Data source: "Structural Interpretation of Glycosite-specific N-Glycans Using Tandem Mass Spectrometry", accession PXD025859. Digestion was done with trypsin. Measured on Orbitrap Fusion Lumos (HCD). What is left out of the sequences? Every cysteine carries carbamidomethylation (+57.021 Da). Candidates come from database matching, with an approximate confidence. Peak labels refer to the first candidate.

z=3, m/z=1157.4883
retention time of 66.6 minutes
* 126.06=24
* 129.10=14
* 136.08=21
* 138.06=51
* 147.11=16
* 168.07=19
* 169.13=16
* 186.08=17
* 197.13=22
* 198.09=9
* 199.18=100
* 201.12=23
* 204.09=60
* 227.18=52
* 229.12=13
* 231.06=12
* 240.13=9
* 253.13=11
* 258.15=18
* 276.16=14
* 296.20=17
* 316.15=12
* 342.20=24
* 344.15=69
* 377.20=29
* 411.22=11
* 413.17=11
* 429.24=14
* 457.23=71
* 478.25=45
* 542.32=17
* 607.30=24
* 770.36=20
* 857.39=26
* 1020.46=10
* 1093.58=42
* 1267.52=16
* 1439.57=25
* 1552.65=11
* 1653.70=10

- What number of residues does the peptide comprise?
  31 residues long.

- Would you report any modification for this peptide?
  Modifications to report: none.

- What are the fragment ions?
  147.11 -> y1, 276.16 -> y2, 377.20 -> y3, 478.25 -> y4, 607.30 -> y5, 770.36 -> y6, 857.39 -> y7, 1020.46 -> y8, 1267.52 -> y10, 1439.57 -> y12, 1552.65 -> y13, 1653.70 -> y14, 227.18 -> b2, 342.20 -> b3, 457.23 -> b4, 129.10 -> y1-H2O, 258.15 -> y2-H2O, 199.18 -> a2, 429.24 -> a4, 201.12 -> int(IS), 229.12 -> int(LD), 231.06 -> int(DD), 316.15 -> int(DIS), 344.15 -> int(LDD), 136.08 -> imm. Y

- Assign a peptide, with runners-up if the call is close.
  LLDDISNGYDDTEDGGHTLGDCSYSYETTEK
Match probability: 0.99
Next best: none

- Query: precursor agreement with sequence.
  The error is +4.8 ppm, given a calculated m/z of 1157.4827.

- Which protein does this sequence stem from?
  Microtubule-associated protein 1B (Map1b, P14873, Mus musculus), residues 1979 to 2009.